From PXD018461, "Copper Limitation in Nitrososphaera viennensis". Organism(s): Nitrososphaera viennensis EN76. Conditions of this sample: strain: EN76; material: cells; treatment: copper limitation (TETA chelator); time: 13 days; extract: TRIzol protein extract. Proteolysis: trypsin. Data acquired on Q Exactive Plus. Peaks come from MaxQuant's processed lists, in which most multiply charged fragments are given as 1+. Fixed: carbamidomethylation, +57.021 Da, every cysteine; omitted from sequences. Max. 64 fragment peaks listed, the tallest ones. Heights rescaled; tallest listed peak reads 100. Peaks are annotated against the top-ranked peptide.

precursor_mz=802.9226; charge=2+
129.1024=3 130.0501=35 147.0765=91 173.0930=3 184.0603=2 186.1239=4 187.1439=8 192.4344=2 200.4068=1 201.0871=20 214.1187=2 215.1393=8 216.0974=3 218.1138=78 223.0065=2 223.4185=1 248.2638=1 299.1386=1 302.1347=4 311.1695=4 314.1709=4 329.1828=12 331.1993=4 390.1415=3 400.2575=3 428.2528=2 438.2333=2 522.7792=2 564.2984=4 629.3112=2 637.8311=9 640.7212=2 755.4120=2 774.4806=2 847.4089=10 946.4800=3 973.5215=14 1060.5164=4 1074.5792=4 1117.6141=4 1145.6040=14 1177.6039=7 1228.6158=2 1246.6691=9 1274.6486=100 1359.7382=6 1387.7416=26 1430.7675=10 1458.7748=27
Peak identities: y1-NH3 (130.05); y1 (147.08); AT internal (173.09); NV-CO internal (186.12); a2 (187.14); y2-NH3 (201.09); NV internal (214.12); b2 (215.14); TN internal (216.10); y2 (218.11); TAE internal (302.13); b3-H2O (311.17); y3-NH3 (314.17); b3 (329.18); y3 (331.20); a4 (400.26); b4 (428.25); b11-H2O++ (564.30); b12-NH3++ (629.31); b12++ (637.83); b7 (755.41); b9 (973.52); b10 (1074.58); a11 (1117.61); b11 (1145.60); y11 (1177.60); b12 (1274.65); a13 (1359.74); b13 (1387.74); b14 (1458.77)
Best match: ITNVGNRFATAEIAQ
Estimated probability: 0.99
Not ruled out: none found
Mods: none
Calculated monoisotopic mass: 1603.8318 Da
Share of listed intensity explained: 89%
Backbone bonds with an ion: 10 of 14
Residues whose order the peaks leave open: I1-T2, G5-R7, F8-A9